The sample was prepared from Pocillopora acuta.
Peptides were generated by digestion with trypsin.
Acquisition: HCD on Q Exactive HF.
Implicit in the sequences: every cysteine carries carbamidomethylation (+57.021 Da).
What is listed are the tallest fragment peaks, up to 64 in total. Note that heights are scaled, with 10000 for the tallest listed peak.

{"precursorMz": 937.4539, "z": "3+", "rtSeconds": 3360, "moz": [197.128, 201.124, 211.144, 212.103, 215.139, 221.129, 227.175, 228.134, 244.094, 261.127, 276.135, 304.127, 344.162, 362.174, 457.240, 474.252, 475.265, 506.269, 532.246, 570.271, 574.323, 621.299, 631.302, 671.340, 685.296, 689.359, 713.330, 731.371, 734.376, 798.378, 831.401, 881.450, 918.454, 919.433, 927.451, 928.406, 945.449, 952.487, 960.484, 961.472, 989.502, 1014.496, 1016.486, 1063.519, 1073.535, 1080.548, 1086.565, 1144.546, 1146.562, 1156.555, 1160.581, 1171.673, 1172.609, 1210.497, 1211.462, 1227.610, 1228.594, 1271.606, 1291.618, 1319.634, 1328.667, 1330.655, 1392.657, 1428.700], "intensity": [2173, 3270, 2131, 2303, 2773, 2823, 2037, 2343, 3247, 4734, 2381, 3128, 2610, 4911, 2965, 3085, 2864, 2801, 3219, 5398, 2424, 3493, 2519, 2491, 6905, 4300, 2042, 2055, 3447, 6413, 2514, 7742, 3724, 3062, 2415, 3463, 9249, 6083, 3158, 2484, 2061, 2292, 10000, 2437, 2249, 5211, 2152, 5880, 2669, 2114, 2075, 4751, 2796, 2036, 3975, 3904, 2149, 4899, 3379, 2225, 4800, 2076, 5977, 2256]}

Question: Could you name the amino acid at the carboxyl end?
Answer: It is arginine (R).

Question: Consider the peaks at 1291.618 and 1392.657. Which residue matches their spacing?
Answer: Observed difference: 101.039. Matching residue: threonine (T). Residue mass: 101.048.

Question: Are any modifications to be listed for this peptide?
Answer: Yes, the following: oxidation on M2 and oxidation on M22.

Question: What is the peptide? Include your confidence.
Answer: LM(+15.99)TIVDPNNTGFVTFQAFLDFM(+15.99)TR - 0.99

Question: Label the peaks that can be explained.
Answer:
y3^2 +M(+15.99)TR 212.10
y4 +F 570.27
y5 +D 685.30
y6 +L 798.38
y7 +F 945.45
y8 +A 1016.49
y9 +Q 1144.55
y10 +F 1291.62
y11 +T 1392.66
b2 +LM(+15.99) 261.13
b3 +T 362.17
b4 +I 475.27
b5 +V 574.32
b6 +D 689.36
b9 +PNN 1014.50
b12 +TGF 1319.63
y4-64 506.27
y5-64 621.30
y7-64 881.45
y7-18 927.45
y7-17 928.41
y8-64 952.49
y9-64 1080.55
y10-64 1227.61
y11-64 1328.67
b2-64 197.13
b3-18 344.16
b4-18 457.24
b6-18 671.34
int(VT) 201.12
int(TI) 215.14
int(FQ) 276.14

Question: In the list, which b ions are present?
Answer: b2, b3, b4, b5, b6, b9 and b12.

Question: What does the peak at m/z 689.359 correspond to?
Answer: What appears at m/z 689.359 is b6, namely the first 6 residues (LMTIVD), charge 1+.

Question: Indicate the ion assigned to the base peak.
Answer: mz=1016.486; ion=y8; description=the last 8 residues (AFLDFMTR), charge 1+

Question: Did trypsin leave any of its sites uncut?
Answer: None present.